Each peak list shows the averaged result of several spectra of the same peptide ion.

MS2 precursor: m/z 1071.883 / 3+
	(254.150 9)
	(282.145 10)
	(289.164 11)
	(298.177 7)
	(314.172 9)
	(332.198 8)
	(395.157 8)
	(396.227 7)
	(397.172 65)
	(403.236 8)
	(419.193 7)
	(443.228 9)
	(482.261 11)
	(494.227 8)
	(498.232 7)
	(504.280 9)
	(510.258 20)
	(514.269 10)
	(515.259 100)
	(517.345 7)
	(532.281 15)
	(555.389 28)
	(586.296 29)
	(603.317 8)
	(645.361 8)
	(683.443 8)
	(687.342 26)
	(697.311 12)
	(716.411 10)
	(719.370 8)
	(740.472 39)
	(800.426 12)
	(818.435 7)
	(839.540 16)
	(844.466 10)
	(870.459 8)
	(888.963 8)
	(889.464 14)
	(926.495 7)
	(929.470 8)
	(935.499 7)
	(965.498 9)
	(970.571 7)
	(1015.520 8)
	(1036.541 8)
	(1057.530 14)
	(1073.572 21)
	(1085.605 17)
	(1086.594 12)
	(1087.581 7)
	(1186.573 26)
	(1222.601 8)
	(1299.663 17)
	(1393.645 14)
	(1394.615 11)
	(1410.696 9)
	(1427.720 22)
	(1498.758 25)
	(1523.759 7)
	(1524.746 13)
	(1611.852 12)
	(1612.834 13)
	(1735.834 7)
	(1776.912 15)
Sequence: Q[-17.0265]GIDLPVTGIAHSPDDTSDLIDMVGGAPLVVK [90%]
Modifications: cyclisation to pyroglutamate on Q1; Calculated monoisotopic mass: 3212.6275 Da; Matched intensity: 28%; Bonds covered: 9 of 31; Species: Escherichia coli; Order not shown by the fragments: Q1-I3, P6-I21, G26-A27, P28-K32
Ion assignments: {"254.150": "a3+", "282.145": "b3+", "298.177": "internal PVT", "397.172": "b4+", "482.261": "a5+", "510.258": "b5+", "555.389": "y5+", "683.443": "y7+", "740.472": "y8+", "839.540": "y9+", "970.571": "y10+", "1085.605": "y11+", "1086.594": "y11+ iso1", "1087.581": "y11+ iso2"}

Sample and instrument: Sample: Escherichia coli. Fragmentation method: HCD.